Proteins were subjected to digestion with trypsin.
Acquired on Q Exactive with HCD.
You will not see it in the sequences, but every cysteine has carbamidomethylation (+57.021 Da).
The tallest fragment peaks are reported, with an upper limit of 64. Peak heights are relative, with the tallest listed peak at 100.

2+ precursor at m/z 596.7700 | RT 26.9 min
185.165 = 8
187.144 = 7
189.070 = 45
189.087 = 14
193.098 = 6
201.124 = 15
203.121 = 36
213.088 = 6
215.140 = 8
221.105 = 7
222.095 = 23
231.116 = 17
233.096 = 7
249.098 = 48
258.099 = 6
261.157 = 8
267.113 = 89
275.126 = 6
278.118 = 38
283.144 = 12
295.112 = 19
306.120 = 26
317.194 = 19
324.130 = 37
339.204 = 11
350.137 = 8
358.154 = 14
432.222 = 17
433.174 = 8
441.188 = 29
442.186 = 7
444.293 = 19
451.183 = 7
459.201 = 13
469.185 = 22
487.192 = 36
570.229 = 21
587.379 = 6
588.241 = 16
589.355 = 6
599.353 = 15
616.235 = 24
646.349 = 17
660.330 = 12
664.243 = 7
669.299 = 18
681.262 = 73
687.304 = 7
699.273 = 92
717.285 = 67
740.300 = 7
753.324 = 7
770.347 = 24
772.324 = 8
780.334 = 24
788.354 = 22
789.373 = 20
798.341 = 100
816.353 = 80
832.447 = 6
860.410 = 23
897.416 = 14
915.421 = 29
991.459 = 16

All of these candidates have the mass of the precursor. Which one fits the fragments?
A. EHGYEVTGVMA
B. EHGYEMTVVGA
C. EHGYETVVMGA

Answer: C (EHGYETVVMGA). b and y ions with a match: 6 for A, 4 for B and 8 for C.

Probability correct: 0.99
Matched peaks:
m/z 798.341: b7-H2O
m/z 699.273: b6-H2O
m/z 267.113: b2
m/z 816.353: b7
m/z 717.285: b6
m/z 249.098: b2-H2O
m/z 189.070: MG internal
m/z 278.118: y3
m/z 324.130: b3
m/z 487.192: b4
m/z 203.121: VM-CO internal
m/z 915.421: b8
m/z 306.120: b3-H2O
m/z 616.235: b5
m/z 788.354: a7
m/z 469.185: b4-H2O
m/z 231.116: VM internal
m/z 588.241: a5
m/z 201.124: TV internal
m/z 358.154: HGY internal
m/z 897.416: b8-H2O
m/z 459.201: a4
m/z 350.137: b6-H2O++
m/z 451.183: GYET internal